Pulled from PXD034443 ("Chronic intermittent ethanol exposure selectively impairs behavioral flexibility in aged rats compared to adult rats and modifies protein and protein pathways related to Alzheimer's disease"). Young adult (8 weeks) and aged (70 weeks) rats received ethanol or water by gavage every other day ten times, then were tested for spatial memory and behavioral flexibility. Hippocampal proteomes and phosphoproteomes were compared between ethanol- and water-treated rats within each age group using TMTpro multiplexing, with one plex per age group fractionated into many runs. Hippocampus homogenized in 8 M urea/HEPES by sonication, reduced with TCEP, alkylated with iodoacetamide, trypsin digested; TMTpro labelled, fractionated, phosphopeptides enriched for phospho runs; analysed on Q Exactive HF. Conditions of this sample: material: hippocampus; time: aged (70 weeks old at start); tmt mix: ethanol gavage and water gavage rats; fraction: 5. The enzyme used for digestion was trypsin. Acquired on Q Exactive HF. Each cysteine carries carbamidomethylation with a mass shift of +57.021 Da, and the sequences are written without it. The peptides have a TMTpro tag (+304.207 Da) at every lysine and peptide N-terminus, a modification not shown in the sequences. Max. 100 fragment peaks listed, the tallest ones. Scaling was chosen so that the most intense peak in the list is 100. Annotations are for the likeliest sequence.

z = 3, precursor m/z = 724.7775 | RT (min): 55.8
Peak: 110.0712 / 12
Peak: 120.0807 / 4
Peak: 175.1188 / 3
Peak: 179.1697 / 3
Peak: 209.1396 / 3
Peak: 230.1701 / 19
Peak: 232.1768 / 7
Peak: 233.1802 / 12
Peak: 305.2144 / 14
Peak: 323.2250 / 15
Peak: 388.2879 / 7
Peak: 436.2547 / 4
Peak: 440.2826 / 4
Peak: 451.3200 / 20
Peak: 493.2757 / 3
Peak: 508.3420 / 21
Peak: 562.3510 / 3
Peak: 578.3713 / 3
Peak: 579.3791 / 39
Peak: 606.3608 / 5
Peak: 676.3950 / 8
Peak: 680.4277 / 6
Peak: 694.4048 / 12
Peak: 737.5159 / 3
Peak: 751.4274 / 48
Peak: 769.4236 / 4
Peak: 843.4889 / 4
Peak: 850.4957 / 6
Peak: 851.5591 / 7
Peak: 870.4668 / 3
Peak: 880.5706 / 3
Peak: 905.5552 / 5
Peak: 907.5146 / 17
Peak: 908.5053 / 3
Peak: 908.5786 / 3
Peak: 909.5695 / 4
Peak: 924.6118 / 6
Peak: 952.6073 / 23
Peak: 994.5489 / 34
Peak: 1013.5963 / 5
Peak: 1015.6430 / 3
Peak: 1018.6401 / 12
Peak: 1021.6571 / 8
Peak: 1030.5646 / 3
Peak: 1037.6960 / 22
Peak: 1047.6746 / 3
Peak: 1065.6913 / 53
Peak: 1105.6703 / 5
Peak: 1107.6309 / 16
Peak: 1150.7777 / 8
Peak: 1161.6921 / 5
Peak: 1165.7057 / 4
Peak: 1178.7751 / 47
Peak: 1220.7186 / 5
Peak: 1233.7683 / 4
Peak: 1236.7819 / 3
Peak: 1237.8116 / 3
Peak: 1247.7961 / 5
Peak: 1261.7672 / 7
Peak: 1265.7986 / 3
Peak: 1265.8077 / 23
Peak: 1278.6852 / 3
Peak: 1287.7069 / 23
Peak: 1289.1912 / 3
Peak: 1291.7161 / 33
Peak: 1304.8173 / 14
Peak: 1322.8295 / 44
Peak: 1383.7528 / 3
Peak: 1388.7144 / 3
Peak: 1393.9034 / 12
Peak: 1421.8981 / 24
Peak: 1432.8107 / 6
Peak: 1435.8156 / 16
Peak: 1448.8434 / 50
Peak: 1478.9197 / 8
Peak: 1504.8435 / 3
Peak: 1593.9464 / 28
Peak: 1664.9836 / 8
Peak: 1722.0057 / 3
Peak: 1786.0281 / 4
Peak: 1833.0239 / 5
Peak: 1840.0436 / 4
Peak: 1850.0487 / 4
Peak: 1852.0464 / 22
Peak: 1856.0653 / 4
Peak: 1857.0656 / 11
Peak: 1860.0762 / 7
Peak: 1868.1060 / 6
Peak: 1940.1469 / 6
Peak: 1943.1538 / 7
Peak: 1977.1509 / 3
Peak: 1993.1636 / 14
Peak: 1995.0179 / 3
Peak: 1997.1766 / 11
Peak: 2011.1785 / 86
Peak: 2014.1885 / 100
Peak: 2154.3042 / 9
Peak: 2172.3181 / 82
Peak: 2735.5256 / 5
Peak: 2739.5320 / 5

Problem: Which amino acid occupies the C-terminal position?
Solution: The residue is lysine (K).

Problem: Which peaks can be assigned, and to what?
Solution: 451.3200 -> y1 +K; 508.3420 -> y2 +G; 579.3791 -> y3 +A; 694.4048 -> y4 +D; 751.4274 -> y5 +G; 850.4957 -> y6 +V; 907.5146 -> y7 +G; 994.5489 -> y8 +S; 1107.6309 -> y9 +L; 1220.7186 -> y10 +L; 1435.8156 -> y12 +NT; 737.5159 -> b1 +K; 851.5591 -> b2 +N; 952.6073 -> b3 +T; 1065.6913 -> b4 +L; 1178.7751 -> b5 +L; 1265.8077 -> b6 +S; 1322.8295 -> b7 +G; 1421.8981 -> b8 +V; 1478.9197 -> b9 +G; 1593.9464 -> b10 +D; 1664.9836 -> b11 +A; 1722.0057 -> b12 +G; 562.3510 -> y3-NH3; 676.3950 -> y4-H2O; 1047.6746 -> b4-H2O; 1247.7961 -> b6-H2O; 1304.8173 -> b7-H2O; 924.6118 -> a3; 1037.6960 -> a4; 1150.7777 -> a5; 1237.8116 -> a6; 1393.9034 -> a8; 2172.3181 -> precursor; 305.2144 -> cleaved tag

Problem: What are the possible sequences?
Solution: KNTLLSGVGDAGK
Assignment confidence: 0.99
Likely also present: MGIYTGAK, 2+, precursor 724.92. Ions: 493.2757 -> b2; 606.3608 -> b3; 680.4277 -> y4; 769.4236 -> b4; 843.4889 -> y5; 870.4668 -> b5; 1013.5963 -> y7